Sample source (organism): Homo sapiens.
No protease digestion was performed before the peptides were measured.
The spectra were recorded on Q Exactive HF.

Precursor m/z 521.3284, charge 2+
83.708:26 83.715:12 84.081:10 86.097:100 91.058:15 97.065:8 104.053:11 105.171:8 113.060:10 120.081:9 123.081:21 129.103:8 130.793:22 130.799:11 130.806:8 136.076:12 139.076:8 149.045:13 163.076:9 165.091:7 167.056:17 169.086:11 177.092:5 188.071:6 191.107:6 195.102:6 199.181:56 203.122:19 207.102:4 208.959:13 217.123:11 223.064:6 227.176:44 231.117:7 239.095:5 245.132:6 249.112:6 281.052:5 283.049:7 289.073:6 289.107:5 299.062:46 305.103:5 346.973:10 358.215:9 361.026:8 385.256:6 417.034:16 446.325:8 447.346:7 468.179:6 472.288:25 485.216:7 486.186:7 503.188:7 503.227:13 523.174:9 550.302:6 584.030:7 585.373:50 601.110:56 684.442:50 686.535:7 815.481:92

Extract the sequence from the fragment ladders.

The precursor ion at m/z 521.3284 carries charge 2+, so its neutral mass is 1040.642 Da.

y ions: C-terminus first, starting mass water plus a proton (19.018):
y? 385.256: +366.238 = unidentified residues
y? 472.288: +87.032 = S
y? 585.373: +113.085 = L/I
y? 684.442: +99.069 = V
y? 815.481: +131.039 = M
Delta (MH+ - last y): 226.17 = maybe L/I + L/I

The b-ion series, read from the N-terminus, with a start of 1.007 (one proton):
b2 227.176: +226.169 = maybe L/I + L/I
b3 358.215: +131.039 = M

Partial sequence: <226.169>MVLS<366.238>. Leu and Ile weigh the same, so both are written L.

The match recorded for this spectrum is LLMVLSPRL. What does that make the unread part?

Gap 226.169 -> LL (226.168)
Gap 366.238 -> PRL (366.238)
Total: 1040.642 Da calculated, 1040.642 Da from the precursor.

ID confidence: 99%
Identified fragments: [(86.097, "immonium L/I"), (104.053, "immonium M"), (199.181, "a2+"), (203.122, "internal MV-CO"), (227.176, "b2+"), (231.117, "internal MV"), (245.132, "internal LM"), (358.215, "b3+"), (385.256, "y3+"), (472.288, "y4+"), (585.373, "y5+"), (684.442, "y6+"), (815.481, "y7+")]